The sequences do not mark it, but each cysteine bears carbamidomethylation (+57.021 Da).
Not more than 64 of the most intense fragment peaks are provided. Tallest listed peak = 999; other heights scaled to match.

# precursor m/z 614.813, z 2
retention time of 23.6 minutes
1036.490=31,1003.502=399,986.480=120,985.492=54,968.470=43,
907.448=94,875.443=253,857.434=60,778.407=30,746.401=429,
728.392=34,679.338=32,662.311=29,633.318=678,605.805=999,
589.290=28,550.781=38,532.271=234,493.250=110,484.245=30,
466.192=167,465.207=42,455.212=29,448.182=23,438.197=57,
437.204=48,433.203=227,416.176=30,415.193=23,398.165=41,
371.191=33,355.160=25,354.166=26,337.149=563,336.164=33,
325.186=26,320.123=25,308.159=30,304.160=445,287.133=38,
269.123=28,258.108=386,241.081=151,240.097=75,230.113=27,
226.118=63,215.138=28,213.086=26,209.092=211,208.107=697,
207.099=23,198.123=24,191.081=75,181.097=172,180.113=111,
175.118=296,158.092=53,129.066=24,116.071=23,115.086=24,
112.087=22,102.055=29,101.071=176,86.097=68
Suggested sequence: QPQELTVEER
Chance of being right: 0.99
Alternatives: n/a
Intensity explained: 87%
Cleavages seen: 9 of 9
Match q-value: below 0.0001
Measured neutral mass: 1227.611 Da
Order not fixed by the main ion series: none
Assigned peaks:
86.097,imm. L/I
101.071,a1
102.055,imm. E
112.087,imm. R-NH3
158.092,y1-NH3
175.118,y1
198.123,a2
208.107,b2-H2O
209.092,b2-NH3
215.138,internal-LT
226.118,b2
230.113,internal-QE-CO
240.097,internal-QE-H2O
258.108,internal-QE
287.133,y2-NH3
304.160,y2
308.159,y5-H2O^2+
336.164,b3-H2O
337.149,b3-NH3
355.160,internal-PQE
371.191,internal-QEL
415.193,y3-H2O
416.176,y3-NH3
433.203,y3
465.207,b4-H2O
466.192,b4-NH3
493.250,y8-H2O^2+
532.271,y4
550.781,y9^2+
605.805,parent-H2O^2+
633.318,y5
679.338,b6-H2O
728.392,y6-H2O
746.401,y6
778.407,b7-H2O
857.434,y7-H2O
875.443,y7
907.448,b8-H2O
985.492,y8-H2O
986.480,y8-NH3
1003.502,y8
1036.490,b9-H2O

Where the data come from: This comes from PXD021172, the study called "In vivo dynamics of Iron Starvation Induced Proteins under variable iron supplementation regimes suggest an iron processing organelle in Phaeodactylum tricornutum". The sample was taken from Phaeodactylum tricornutum. Conditions of this sample: material: cells. The peptides result from digestion with trypsin. Acquired on Q Exactive Plus.